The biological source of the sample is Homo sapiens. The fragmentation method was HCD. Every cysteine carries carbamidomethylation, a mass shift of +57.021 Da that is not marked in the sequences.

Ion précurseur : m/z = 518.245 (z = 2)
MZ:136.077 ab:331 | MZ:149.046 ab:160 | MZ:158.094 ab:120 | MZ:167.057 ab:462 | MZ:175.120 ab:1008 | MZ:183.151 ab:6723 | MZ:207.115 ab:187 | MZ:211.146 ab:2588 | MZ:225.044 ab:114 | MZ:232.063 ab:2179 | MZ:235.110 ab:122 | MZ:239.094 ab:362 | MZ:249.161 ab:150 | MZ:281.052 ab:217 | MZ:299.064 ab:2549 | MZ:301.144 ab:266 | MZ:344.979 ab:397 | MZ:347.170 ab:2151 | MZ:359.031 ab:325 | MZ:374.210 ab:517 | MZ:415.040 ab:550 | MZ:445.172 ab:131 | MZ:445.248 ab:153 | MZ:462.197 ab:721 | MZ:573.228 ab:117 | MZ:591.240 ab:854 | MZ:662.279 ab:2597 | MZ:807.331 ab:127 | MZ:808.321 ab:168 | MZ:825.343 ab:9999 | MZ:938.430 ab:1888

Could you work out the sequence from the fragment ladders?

The precursor is at m/z 518.245, its charge is 2+, and its neutral mass is 1034.475 Da.

y ladder (C-terminus first), start = water + proton (19.018):
y1 175.120: +156.102 = R
y3 347.170: +172.050 = a gap (could be D + G, in either order)
y4 462.197: +115.027 = D
y5 591.240: +129.043 = E
y6 662.279: +71.039 = A
y7 825.343: +163.064 = Y
y8 938.430: +113.087 = L/I
Beyond the last y ion, up to the whole peptide (MH+): 97.05 = P

b series from the N-terminal end, starting value H+ (1.007):
b2 211.146: +210.139 = a gap (could be L/I + P, in either order)
b3 374.210: +163.064 = Y
b4 445.248: +71.038 = A

These singly charged ions give only part of the sequence: PLYAED<172.050>R. Leu and Ile weigh the same, so both are written L.

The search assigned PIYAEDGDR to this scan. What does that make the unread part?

- GD: calculated 172.048, observed 172.050
The whole peptide comes to 1034.467 Da, against 1034.475 measured.

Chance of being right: 99%
Fragment ions: {"Imm-Y": 136.08, "y1-NH3": 158.09, "y1": 175.12, "a2": 183.15, "int. YA-CO": 207.12, "b2": 211.15, "int. YA": 235.11, "y3": 347.17, "b3": 374.21, "y4-NH3": 445.17, "b4": 445.25, "y4": 462.20, "y5-H2O": 573.23, "y5": 591.24, "y6": 662.28, "y7-H2O": 807.33, "y7-NH3": 808.32, "y7": 825.34, "y8": 938.43}